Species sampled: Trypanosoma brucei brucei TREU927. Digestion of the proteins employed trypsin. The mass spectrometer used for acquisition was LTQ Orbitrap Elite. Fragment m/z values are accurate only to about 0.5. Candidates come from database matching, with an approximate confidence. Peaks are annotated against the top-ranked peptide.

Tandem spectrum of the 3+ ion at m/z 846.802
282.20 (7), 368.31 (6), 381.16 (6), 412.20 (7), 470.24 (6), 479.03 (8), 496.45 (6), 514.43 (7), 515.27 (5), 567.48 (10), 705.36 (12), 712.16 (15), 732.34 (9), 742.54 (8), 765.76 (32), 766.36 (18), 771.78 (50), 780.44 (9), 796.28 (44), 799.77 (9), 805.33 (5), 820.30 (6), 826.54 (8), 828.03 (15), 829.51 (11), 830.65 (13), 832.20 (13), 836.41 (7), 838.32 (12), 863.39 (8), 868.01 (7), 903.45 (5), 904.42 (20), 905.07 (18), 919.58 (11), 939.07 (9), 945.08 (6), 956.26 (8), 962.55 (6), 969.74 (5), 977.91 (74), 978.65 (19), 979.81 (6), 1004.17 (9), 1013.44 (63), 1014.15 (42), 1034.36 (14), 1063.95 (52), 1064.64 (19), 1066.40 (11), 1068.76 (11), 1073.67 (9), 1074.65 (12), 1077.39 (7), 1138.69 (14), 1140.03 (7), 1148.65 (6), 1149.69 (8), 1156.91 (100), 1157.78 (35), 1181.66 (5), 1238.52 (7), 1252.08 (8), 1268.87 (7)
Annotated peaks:
  1156.91 y20^2
  977.91 y17^2
  1013.44 y18^2
  1063.95 y19^2
  771.78 y20^3
  796.28 y14^2
  904.42 y16^2
  1064.64 y9-NH3
  1138.69 y10
  838.32 y7-NH3 or y15-NH3^2
  829.51 b7-H2O
  567.48 b5-H2O
  1004.17 y18-H2O^2
  732.34 b6
  742.54 y6
  514.43 b4
  1140.03 b20^2
Possible identities: {"LIWTAFDTPELIGILLHDETIK": "90%"}
Mods: none
Elemental formula: C120H188N26O34
Explained intensity: 50%
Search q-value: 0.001
Protein's organism: Trypanosoma brucei
Neutral mass: 2537.384 Da